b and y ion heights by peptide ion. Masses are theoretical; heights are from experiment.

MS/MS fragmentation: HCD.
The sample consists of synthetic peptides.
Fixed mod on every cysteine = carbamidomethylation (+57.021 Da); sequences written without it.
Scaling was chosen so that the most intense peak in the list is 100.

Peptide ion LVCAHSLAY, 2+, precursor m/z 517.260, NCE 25
182.081=68 = y1 / 213.160=40 = b2 / 253.118=31 = y2 / 334.663=3 = b6++ / 373.190=6 = b3 / 391.205=8 = b7++ / 411.184=5 = y7++ / 426.723=11 = b8++ / 460.718=6 = y8++ / 581.286=5 = b5 /
590.293=7 = y5 / 661.330=9 = y6 / 668.318=9 = b6 / 781.403=25 = b7 / 821.361=100 = y7 / 852.440=59 = b8 / 920.429=15 = y8

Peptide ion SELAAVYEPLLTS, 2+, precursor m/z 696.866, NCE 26
106.050=7 = y1 / 207.098=100 = y2 / 217.082=37 = b2 / 320.182=9 = y3 / 330.166=45 = b3 / 401.203=32 = b4 / 472.240=50 = b5 / 530.318=74 = y5 / 571.309=47 = b6 / 659.361=22 = y6 /
734.372=13 = b7 / 822.424=13 = y7 / 863.415=29 = b8 / 921.493=7 = y8 / 960.467=5 = b9 / 992.530=3 = y9 / 1063.567=3 = y10 / 1073.551=26 = b10 / 1186.635=18 = b11

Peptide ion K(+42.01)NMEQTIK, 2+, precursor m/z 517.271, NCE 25
147.113=39 = y1 / 260.197=12 = y2 / 285.156=62 = b2 / 361.245=17 = y3 / 416.196=17 = b3 / 489.303=14 = y4 / 545.239=7 = b4 / 618.346=34 = y5 / 673.297=8 = b5 / 749.386=100 = y6 /
774.345=6 = b6 / 863.429=59 = y7 / 887.429=8 = b7

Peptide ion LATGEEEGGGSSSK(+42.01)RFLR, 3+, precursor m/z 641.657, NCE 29
175.119=4 = y1 / 185.128=27 = b2 / 286.176=6 = b3 / 511.791=1 = y8++ / 540.301=3 = y9++ / 568.812=10 = y10++ / 597.323=43 = y11++ / 661.844=43 = y12++ / 726.365=53 = y13++ / 790.887=23 = y14++ /
819.398=65 = y15++ / 869.921=100 = y16++ / 874.926=3 = b17++ / 905.440=37 = y17++

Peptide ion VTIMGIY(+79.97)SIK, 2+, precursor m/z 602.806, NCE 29
147.113=8 = y1 / 201.123=27 = b2 / 260.197=2 = y2 / 314.207=9 = b3 / 347.229=5 = y3 / 446.206=8 = y7++ / 502.748=9 = y8++ / 590.259=13 = y4 / 703.343=9 = y5 / 760.364=100 = y6 /
891.405=89 = y7 / 945.415=2 = b8 / 1004.489=49 = y8 / 1105.536=17 = y9

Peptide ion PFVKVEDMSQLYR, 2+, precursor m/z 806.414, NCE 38
175.119=25 = y1 / 245.128=100 = b2 / 338.182=8 = y2 / 344.197=16 = b3 / 451.266=5 = y3 / 472.292=3 = b4 / 571.360=3 = b5 / 579.325=3 = y4 / 634.819=6 = y10++ / 666.357=8 = y5 /
797.397=54 = y6 / 815.430=1 = b7 / 912.424=21 = y7 / 1041.467=51 = y8 / 1140.535=60 = y9 / 1268.630=36 = y10 / 1367.699=12 = y11 / 1514.767=3 = y12

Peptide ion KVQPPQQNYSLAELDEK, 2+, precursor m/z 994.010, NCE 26
147.113=5 = y1 / 276.155=28 = y2 / 356.229=60 = b3 / 391.182=16 = y3 / 504.266=11 = y4 / 633.309=11 = y5 / 704.346=12 = y6 / 742.381=5 = b13++ / 767.873=4 = y13++ / 806.452=3 = b7 /
816.399=100 = y14++ / 817.430=3 = y7 / 880.429=20 = y15++ / 904.462=9 = y8 / 920.957=9 = b16++ / 1067.526=5 = y9 / 1181.568=5 = y10 / 1354.711=9 = b12 / 1483.754=6 = b13 / 1534.738=5 = y13 /
1596.838=5 = b14 / 1631.791=48 = y14 / 1711.865=4 = b15

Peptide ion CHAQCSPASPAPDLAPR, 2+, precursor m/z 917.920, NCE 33
175.119=5 = y1 / 272.172=18 = y2 / 298.097=100 = b2 / 343.209=10 = y3 / 369.134=51 = b3 / 456.293=44 = y4 / 497.193=26 = b4 / 571.320=2 = y5 / 657.223=15 = b5 / 668.373=19 = y6 /
739.410=3 = y7 / 744.255=18 = b6 / 836.462=47 = y8 / 837.904=12 = y16++ / 912.345=6 = b8 / 923.495=16 = y9 / 994.532=4 = y10 / 999.377=8 = b9 / 1091.584=69 = y11 / 1167.467=6 = b11 /
1178.616=33 = y12 / 1338.647=33 = y13 / 1379.547=4 = b13 / 1466.706=24 = y14 / 1537.743=43 = y15 / 1563.668=4 = b15

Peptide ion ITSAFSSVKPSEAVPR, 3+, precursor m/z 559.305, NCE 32
175.119=4 = y1 / 215.139=28 = b2 / 272.172=9 = y2 / 302.171=1 = b3 / 371.240=2 = y3 / 373.208=2 = b4 / 378.206=8 = y7++ / 442.253=15 = y8++ / 491.788=2 = y9++ / 520.277=1 = b5 /
535.304=10 = y10++ / 553.298=2 = b11++ / 571.320=3 = y5 / 578.820=34 = y11++ / 652.354=53 = y12++ / 658.352=7 = y6 / 687.872=21 = y13++ / 731.388=100 = y14++ / 755.405=88 = y7 / 781.912=68 = y15++ /
883.500=24 = y8 / 982.568=7 = y9 / 1069.600=6 = y10 / 1156.632=7 = y11 / 1303.700=1 = y12

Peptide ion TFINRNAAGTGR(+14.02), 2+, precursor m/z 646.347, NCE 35
189.135=55 = y1 / 246.156=7 = y2 / 249.123=100 = b2 / 404.225=9 = y4 / 408.725=9 = y8++ / 475.262=32 = y5 / 522.289=12 = y10++ / 546.299=40 = y6 / 595.823=10 = y11++ / 632.352=11 = b5 /
660.342=50 = y7 / 746.394=11 = b6 / 888.469=30 = b8 / 1046.538=9 = b10 / 1103.559=29 = b11

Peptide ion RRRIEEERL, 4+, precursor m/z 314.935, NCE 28
132.102=18 = y1 / 157.108=57 = b2++ / 235.159=24 = b3++ / 237.817=100 = b5+++ / 280.831=28 = b6+++ / 288.203=65 = y2 / 323.846=32 = b7+++ / 417.246=98 = y3 / 472.762=13 = y7++ / 485.265=35 = b7++ /
546.288=82 = y4 / 675.331=40 = y5 / 788.415=16 = y6

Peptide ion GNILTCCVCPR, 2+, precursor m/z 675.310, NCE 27
172.072=25 = b2 / 175.119=3 = y1 / 272.172=15 = y2 / 285.156=50 = b3 / 398.240=8 = b4 / 426.170=6 = y6++ / 432.202=18 = y3 / 476.694=7 = y7++ / 499.287=6 = b5 / 531.271=6 = y4 /
533.236=9 = y8++ / 589.778=6 = y9++ / 691.301=17 = y5 / 851.332=44 = y6 / 918.417=3 = b8 / 952.380=100 = y7 / 1065.464=52 = y8 / 1178.548=3 = y9

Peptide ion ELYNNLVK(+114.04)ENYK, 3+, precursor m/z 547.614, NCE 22
147.113=4 = y1 / 243.134=7 = b2 / 310.176=4 = y2 / 398.203=100 = y5++ / 424.219=8 = y3 / 447.738=51 = y6++ / 504.280=16 = y7++ / 553.262=25 = y4 / 561.301=21 = y8++ / 609.312=1 = b9++ /
618.323=62 = y9++ / 634.283=7 = b5 / 699.854=91 = y10++ / 747.367=5 = b6 / 756.396=4 = y11++ / 795.400=30 = y5 / 846.436=2 = b7 / 894.468=17 = y6 / 1007.552=3 = y7 / 1121.595=2 = y8